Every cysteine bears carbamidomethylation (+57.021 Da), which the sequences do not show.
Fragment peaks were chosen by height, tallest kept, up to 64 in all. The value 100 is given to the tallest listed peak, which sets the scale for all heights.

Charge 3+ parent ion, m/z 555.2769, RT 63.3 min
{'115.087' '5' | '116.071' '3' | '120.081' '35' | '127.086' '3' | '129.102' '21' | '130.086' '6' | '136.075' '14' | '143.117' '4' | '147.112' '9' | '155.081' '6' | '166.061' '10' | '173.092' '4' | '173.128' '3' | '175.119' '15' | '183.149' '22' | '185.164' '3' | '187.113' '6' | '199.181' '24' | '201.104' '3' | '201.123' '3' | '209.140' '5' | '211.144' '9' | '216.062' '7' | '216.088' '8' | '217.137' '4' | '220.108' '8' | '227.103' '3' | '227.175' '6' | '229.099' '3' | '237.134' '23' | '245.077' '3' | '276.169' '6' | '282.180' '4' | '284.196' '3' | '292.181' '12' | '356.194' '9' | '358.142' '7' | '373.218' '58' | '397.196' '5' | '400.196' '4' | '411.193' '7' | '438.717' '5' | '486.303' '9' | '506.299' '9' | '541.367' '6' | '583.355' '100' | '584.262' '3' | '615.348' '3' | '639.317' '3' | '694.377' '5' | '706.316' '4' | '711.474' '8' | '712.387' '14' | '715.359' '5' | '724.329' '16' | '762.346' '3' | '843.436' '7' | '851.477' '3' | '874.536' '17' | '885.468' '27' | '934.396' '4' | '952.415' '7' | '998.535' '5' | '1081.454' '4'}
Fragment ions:
- Imm-F, 120.081
- int. GP-CO, 127.086
- int. GP, 155.081
- y1, 175.119
- int. PL-CO, 183.149
- y3^2, 187.113
- int. PM-CO, 201.104
- int. PL, 211.144
- int. EP, 227.103
- int. PM, 229.099
- int. DE, 245.077
- b2, 276.169
- y5^2, 292.181
- y3-NH3, 356.194
- int. PME, 358.142
- y3, 373.218
- b7^2, 411.193
- y4, 486.303
- y5, 583.355
- y6-H2O, 694.377
- b6-H2O, 706.316
- y6, 712.387
- b6, 724.329
- y7, 843.436
- b8-H2O, 934.396
- b8, 952.415
- b9, 1081.454
Sequence: FKDEFGPMEPLPTR, very high, 99%
PTMs: none
Calculated mass: 1662.8076 Da
Error: +0.8 ppm
Share of listed intensity explained: 57%
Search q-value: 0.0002

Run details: The proteins had been digested by trypsin. Acquisition: HCD on Q Exactive HF-X.